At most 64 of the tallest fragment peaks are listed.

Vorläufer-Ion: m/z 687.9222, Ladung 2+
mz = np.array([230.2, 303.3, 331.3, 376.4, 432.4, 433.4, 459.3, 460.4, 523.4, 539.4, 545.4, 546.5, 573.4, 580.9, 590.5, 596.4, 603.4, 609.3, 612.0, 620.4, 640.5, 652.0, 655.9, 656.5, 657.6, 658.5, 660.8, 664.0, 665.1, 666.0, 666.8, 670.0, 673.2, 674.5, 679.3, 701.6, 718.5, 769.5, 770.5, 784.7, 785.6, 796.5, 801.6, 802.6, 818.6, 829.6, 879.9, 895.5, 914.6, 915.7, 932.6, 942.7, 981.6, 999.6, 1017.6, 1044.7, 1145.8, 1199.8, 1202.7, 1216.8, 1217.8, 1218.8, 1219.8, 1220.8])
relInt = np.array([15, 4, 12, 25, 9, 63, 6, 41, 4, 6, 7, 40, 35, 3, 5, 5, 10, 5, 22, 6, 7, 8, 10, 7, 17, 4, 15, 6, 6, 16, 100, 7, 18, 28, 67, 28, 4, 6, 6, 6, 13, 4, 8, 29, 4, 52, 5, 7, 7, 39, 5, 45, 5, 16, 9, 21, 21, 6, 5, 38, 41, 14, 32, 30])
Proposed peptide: (+229.16)-TELQQIGK(+229.16)
Confidence: 0.99
Modifications: a TMT 6/10/11-plex tag on the N-terminus and a TMT 6/10/11-plex tag on K8; Calculated monoisotopic mass: 1373.8284 Da; Mass error: +1.0 ppm; Intensity explained: 54%; Backbone bonds with an ion: 7 of 7; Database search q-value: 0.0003; Species: Homo sapiens; Measured neutral mass: 1373.830 Da
Fragment assignments: 376.4 = y1, 433.4 = y2, 546.5 = y3, 674.5 = y4, 802.6 = y5, 915.7 = y6, 1044.7 = y7, 331.3 = b1, 460.4 = b2, 573.4 = b3, 701.6 = b4, 829.6 = b5, 942.7 = b6, 999.6 = b7, 656.5 = y4-H2O, 657.6 = y4-NH3, 784.7 = y5-H2O, 785.6 = y5-NH3, 981.6 = b7-H2O, 303.3 = a1, 432.4 = a2, 545.4 = a3, 914.6 = a6, 679.3 = parent-H2O 2+, 658.5 = y4-NH3 isotope

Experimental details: The sample was prepared from Homo sapiens. The sample: run type: fraction series; strain: Jurkat; material: cells; health: T-cell acute lymphoblastic leukemia cell line; time: 4 hours; tmt channels: vehicle (DMSO) x3, ALV1 1 µM, ALV2 1 µM; fraction: 12. The proteins had been digested by trypsin. Acquisition details: instrument Orbitrap Fusion Lumos, fragmentation CID. MS2 resolution: low (0.5 m/z tolerance).